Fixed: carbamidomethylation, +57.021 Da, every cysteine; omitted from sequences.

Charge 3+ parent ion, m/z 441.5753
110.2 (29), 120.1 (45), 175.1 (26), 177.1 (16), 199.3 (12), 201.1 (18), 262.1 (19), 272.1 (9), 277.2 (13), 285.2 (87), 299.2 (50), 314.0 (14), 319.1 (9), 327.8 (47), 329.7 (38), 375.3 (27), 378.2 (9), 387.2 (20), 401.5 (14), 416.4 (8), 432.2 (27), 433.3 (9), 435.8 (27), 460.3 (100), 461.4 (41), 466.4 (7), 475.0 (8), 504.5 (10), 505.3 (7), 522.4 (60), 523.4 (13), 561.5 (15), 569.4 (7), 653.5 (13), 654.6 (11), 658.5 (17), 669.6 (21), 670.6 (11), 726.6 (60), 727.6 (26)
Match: RVFGHGFFLSR (very high)
PTMs: none
Elemental formula: C63H91N19O13
Share of listed intensity explained: 64%
Bonds covered: 7 of 10
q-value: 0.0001
Measured neutral mass: 1321.704 Da
Residues the ladder does not order: R1-G4
Labelled peaks:
  110.2 imm H
  120.1 imm F
  175.1 y1
  262.1 y2
  299.2 b5^2+
  327.8 b6^2+
  375.3 y3
  401.5 b7^2+
  435.8 prec-H2O^3+
  460.3 b4
  461.4 b4 iso1
  475.0 b8^2+
  504.5 y4-H2O
  522.4 y4
  523.4 y4 iso1
  569.4 a5
  669.6 y5
  670.6 y5 iso1
  726.6 y6
  727.6 y6 iso1

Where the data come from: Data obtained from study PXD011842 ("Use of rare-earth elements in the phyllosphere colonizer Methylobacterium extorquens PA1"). In terms of species, the sample is from Methylorubrum extorquens PA1. Sample details: strain: PA1; material: bacterial cells. Cleavage enzyme: trypsin. Mass spectrometer Orbitrap Fusion, fragmentation HCD. Fragment tolerance: 0.5 m/z.